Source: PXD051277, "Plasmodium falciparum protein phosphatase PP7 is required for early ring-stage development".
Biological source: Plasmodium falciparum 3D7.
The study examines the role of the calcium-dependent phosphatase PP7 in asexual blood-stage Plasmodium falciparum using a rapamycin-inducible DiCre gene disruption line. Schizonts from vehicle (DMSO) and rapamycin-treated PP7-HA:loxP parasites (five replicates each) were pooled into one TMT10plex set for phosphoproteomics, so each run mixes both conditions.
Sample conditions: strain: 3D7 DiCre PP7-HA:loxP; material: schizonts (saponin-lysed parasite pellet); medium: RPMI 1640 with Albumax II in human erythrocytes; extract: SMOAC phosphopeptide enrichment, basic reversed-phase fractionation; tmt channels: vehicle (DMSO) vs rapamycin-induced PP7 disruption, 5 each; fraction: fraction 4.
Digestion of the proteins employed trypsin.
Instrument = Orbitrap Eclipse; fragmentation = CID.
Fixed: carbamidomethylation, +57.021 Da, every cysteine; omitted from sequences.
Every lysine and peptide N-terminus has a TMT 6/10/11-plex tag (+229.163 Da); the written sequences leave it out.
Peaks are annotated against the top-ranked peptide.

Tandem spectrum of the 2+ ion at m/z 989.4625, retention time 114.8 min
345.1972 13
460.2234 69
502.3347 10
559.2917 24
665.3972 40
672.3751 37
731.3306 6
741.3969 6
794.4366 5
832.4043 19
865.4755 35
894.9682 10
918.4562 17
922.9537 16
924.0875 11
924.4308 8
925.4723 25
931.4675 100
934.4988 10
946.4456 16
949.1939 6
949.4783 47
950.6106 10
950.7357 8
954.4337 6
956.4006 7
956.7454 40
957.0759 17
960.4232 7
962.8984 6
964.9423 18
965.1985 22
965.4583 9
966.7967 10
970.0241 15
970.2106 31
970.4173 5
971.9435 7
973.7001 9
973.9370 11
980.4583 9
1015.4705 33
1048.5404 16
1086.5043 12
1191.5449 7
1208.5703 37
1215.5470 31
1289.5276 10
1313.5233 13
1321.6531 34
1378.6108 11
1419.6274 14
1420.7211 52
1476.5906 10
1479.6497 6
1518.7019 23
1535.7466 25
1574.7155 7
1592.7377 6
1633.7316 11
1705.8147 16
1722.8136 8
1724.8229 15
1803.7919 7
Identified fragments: 345.20: b1; 460.22: b2; 502.33: y4; 559.29: b3; 665.40: y5; 672.38: b4; 794.44: y6; 832.40: b5; 865.48: y7; 918.46: a6; 934.50: y8-H3PO4; 946.45: b6; 980.46: prec-H2O^2+; 1015.47: b7-H3PO4; 1048.54: y9-H3PO4; 1086.50: b8-H3PO4; 1208.57: y10-H3PO4; 1215.55: b9-H3PO4; 1289.53: y10-NH3; 1313.52: b9; 1321.65: y11-H3PO4; 1378.61: b10-H3PO4; 1419.63: y11; 1420.72: y12-H3PO4; 1476.59: b10; 1479.65: b11-H3PO4; 1518.70: y12; 1535.75: y13-H3PO4; 1592.74: b12-H3PO4; 1633.73: y13; 1705.81: b13-H3PO4; 1803.79: b13
Interpretation: DDVLCNS(+79.97)AEYTLLR (prob. 99%)
Modifications: phosphorylation on S7
Molecular formula: C78[13C]4H134N20[15N]O31PS
Calculated mass: 1976.9117 Da
Error: -0.7 ppm
Intensity explained: 57%
Bond coverage: 11 of 13
Protein match: Uncharacterized protein (PF3D7_0504800, C0H4C4)
Position in protein: 4230-4243
Organism: Plasmodium falciparum
Order not shown by the fragments: T11-L13